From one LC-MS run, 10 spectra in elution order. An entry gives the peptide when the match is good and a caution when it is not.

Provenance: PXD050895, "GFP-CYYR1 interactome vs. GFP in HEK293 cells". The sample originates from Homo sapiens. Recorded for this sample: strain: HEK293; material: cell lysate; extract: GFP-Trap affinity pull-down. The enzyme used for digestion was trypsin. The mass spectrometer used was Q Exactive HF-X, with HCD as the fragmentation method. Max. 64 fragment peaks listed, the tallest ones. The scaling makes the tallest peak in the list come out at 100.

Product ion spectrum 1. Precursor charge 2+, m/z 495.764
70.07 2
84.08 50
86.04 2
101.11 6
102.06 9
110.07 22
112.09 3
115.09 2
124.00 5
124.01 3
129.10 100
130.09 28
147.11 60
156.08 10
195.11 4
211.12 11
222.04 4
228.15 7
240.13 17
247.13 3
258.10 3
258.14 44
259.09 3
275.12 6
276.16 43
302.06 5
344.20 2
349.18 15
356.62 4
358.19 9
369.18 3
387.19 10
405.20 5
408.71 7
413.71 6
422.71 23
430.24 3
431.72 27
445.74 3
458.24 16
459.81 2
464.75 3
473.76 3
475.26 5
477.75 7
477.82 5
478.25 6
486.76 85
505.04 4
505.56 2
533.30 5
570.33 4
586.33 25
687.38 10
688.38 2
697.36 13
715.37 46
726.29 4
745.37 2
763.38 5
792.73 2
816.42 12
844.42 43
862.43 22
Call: ARTEKEEK
Confidence: 0.99
Assignments: 84.08: imm. K-17, 101.11: imm. K, 102.06: imm. E, 112.09: imm. R-17, 129.10: y1-18, 130.09: y1-17, 147.11: y1, 211.12: b2-17, 228.15: b2, 258.14: y2-18, 259.09: internal-EE, 276.16: y2, 349.18: b6-18^2, 358.19: b6^2, 387.19: y3-18, 405.20: y3, 413.71: b7-18^2, 422.71: b7^2, 430.24: a4, 458.24: b4, 486.76: parent-18^2, 533.30: y4, 586.33: b5, 697.36: b6-18, 715.37: b6, 745.37: y6-18, 763.38: y6, 816.42: a7, 844.42: b7

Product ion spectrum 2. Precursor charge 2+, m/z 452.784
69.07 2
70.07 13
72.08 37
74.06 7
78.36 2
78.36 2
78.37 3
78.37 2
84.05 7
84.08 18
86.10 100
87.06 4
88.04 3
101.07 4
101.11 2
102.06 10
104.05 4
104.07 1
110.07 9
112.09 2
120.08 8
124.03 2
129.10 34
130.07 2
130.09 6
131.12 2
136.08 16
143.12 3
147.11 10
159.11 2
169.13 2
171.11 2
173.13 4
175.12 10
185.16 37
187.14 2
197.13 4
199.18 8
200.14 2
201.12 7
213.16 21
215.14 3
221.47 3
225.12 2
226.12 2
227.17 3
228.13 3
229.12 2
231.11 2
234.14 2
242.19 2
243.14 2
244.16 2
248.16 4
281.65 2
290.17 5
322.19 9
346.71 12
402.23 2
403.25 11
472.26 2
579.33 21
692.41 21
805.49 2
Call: VLIKEFR
Confidence: 0.95
Assignments: 72.08: imm. V, 84.05: imm. E-18, 84.08: imm. K-17, 86.10: imm. L/I, 101.11: imm. K, 102.06: imm. E, 112.09: imm. R-17, 120.08: imm. F, 175.12: y1, 185.16: a2, 199.18: internal-LI-28, 213.16: b2, 227.17: internal-LI, 242.19: internal-IK, 281.65: y4-17^2, 290.17: y4^2, 322.19: y2, 346.71: y5^2, 403.25: y6^2, 579.33: y4, 692.41: y5, 805.49: y6

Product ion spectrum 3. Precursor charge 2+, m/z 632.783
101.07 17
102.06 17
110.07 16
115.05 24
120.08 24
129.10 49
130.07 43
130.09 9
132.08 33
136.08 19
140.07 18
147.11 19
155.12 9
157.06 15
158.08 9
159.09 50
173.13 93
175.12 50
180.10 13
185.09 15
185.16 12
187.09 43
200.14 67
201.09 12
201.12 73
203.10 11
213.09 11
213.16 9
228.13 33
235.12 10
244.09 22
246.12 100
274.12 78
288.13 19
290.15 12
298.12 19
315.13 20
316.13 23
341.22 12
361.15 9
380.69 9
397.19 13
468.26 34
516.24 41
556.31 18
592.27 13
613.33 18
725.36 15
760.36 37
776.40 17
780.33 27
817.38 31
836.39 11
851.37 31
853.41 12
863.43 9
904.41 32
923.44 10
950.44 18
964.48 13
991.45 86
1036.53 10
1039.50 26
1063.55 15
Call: SWSSGPFPEDR
Confidence: 0.99
Assignments: 102.06: imm. E, 120.08: imm. F, 159.09: imm. W, 175.12: y1, 246.12: a2, 274.12: b2, 290.15: y2, 361.15: b3, 380.69: y6^2, 516.24: y4, 760.36: y6, 817.38: y7, 904.41: y8, 991.45: y9
Likely co-fragmented peptide: NILM[+15.9949]YGPPGTGK/2 at m/z 632.32, with 147.11: y1, 228.13: b2, 341.22: b3, 556.31: y6, 613.33: y7, 776.40: y8

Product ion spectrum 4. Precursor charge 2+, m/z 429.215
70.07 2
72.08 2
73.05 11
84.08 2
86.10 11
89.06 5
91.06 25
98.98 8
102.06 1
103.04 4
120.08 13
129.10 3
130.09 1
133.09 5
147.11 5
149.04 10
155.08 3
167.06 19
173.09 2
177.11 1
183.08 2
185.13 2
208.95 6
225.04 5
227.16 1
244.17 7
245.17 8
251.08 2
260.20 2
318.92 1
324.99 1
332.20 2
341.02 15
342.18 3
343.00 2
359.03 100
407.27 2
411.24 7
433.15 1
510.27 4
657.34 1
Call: EAFCFLK
Confidence: 0.90
Assignments: 84.08: imm. K-17, 86.10: imm. L/I, 102.06: a1, 120.08: imm. F, 129.10: y1-18, 130.09: y1-17, 147.11: y1, 173.09: a2, 183.08: b2-18, 260.20: y2, 407.27: y3, 433.15: b4-18, 510.27: y4, 657.34: y5

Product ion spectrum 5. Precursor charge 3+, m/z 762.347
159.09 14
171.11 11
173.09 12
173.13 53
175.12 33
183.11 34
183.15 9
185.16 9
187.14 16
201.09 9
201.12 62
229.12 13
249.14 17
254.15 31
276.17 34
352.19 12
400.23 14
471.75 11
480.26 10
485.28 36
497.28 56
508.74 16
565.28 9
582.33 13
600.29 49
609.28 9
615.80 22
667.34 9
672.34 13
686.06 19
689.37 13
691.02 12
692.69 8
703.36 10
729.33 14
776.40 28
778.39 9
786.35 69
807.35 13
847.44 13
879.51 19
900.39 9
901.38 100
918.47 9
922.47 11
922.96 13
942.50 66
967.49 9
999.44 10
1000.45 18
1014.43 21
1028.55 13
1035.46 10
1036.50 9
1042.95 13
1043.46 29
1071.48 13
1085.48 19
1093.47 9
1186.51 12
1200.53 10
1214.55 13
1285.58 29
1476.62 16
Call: VTAVDWHFEEAVDGECPPQR
Confidence: 0.99
Assignments: 159.09: imm. W, 171.11: internal-AV, 173.09: internal-TA, 173.13: a2, 175.12: y1, 183.11: b2-18, 201.09: internal-EA, 201.12: b2, 249.14: y4^2, 254.15: b3-18, 400.23: y3, 480.26: y4-17, 497.28: y4, 600.29: y5, 672.34: b6, 729.33: y6, 786.35: y7, 807.35: y14^2, 900.39: y15^2, 901.38: y8, 1000.45: y9, 1042.95: y18^2, 1071.48: y10, 1093.47: y19^2, 1200.53: y11, 1214.55: b10, 1285.58: b11, 1476.62: y13

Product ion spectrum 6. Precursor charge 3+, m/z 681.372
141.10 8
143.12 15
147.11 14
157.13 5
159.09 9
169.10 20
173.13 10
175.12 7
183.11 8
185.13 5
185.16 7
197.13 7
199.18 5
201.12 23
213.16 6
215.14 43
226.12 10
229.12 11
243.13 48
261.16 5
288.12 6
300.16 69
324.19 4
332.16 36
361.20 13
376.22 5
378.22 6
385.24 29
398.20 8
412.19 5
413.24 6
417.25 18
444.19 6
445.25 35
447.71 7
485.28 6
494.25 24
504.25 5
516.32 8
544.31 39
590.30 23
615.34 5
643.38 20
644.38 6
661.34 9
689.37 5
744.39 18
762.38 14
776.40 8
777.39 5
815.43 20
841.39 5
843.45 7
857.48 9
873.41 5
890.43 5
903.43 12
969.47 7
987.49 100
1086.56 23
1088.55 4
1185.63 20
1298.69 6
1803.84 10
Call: LEGIPAYIVVPQTAPDCKK
Confidence: 0.99
Assignments: 141.10: internal-PA-28, 147.11: y1, 169.10: internal-PA, 185.16: internal-IV-28, 197.13: internal-VP, 213.16: internal-IV, 215.14: a2, 226.12: internal-PQ, 243.13: b2, 300.16: b3, 332.16: internal-PAY, 376.22: internal-YIV, 378.22: y3, 385.24: a4, 398.20: internal-PQTA, 413.24: b4, 444.19: internal-PDCK, 445.25: internal-IPAY, 494.25: y9^2, 544.31: internal-PAYIV, 590.30: y5, 643.38: internal-PAYIVV, 661.34: y6, 744.39: b7, 762.38: y7, 815.43: y15^2, 857.48: b8, 873.41: y8-17, 890.43: y8, 969.47: y9-18, 987.49: y9, 1086.56: y10, 1185.63: y11, 1298.69: y12

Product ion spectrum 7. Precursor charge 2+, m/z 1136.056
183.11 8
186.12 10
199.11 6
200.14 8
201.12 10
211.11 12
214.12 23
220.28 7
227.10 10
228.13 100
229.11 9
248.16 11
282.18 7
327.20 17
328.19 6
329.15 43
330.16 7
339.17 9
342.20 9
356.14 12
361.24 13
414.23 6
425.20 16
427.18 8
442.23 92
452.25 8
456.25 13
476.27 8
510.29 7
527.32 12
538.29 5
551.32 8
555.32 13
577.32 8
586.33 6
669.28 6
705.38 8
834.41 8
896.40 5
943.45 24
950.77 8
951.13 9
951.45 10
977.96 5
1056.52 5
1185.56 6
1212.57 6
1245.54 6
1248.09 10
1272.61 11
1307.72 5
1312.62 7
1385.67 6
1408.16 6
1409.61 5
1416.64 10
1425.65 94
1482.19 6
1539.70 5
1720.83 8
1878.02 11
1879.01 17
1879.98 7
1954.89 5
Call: TLDLSNNQLSEIPAELADCPK
Confidence: 0.90
Assignments: 330.16: b3, 943.45: y9, 1056.52: y10, 1185.56: y11, 1272.61: y12, 1385.67: y13, 1720.83: b16-18

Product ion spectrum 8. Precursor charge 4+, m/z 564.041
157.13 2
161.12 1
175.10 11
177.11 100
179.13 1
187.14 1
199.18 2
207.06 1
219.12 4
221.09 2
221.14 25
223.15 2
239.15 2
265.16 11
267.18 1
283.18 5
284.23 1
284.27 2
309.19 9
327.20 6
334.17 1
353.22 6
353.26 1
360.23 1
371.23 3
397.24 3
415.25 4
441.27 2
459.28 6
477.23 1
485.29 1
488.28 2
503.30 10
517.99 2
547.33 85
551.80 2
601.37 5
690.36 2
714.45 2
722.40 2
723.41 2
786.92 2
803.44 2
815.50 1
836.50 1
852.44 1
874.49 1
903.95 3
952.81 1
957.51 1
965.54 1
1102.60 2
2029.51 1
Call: YGIICMEDLIHEIYTVGKR
Confidence: 0.90
Assignments: 221.09: b2, 334.17: b3, 360.23: y3, 551.80: y9^2, 722.40: y12^2, 723.41: y6, 786.92: y13^2, 836.50: y7, 852.44: y14^2, 903.95: y15^2, 965.54: y8, 1102.60: y9

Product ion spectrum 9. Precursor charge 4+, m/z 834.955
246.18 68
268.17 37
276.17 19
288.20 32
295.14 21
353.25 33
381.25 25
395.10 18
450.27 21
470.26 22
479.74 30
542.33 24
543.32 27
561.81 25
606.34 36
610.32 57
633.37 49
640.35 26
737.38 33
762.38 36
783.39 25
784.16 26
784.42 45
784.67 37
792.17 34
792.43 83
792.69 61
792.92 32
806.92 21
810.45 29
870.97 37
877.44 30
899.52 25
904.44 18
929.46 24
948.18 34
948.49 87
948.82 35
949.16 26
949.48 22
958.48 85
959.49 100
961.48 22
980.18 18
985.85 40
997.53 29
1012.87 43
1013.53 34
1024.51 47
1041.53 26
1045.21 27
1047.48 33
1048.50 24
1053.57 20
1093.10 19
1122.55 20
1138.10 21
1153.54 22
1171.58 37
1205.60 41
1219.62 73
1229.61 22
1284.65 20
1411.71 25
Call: SVFKPIVQIAVIENSESLDCQLLAVTHAGVR
Confidence: 0.50
Assignments: 450.27: b8^2, 542.33: b10^2, 640.35: y6, 783.39: y15-17^2, 792.43: y8-18, 810.45: y8, 899.52: b8, 1219.62: y23^2

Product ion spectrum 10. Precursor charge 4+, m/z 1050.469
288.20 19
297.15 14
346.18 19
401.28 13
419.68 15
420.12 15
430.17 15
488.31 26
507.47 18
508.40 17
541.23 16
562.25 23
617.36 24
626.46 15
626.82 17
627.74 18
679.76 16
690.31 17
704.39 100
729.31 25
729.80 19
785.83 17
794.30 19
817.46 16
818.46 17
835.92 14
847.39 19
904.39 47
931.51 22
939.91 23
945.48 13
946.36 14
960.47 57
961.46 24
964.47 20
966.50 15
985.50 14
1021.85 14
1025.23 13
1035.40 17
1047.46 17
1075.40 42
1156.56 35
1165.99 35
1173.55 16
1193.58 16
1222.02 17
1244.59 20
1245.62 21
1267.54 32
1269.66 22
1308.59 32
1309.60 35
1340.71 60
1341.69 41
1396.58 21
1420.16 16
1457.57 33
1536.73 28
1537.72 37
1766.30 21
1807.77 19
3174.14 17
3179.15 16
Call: SRDNGPDGM[+15.9949]EPEGVIESNWNEIVDSFDDM[+15.9949]NLSESLLR
Confidence: 0.90
Assignments: 288.20: y2, 401.28: y3, 430.17: internal-WNE, 488.31: y4, 617.36: y5, 679.76: b13^2, 704.39: y6, 729.31: b14^2, 785.83: b15^2, 817.46: y7, 931.51: y8, 946.36: b9, 1035.40: b19-17^2, 1075.40: b10, 1193.58: y10, 1222.02: b22^2, 1308.59: y11, 1457.57: b14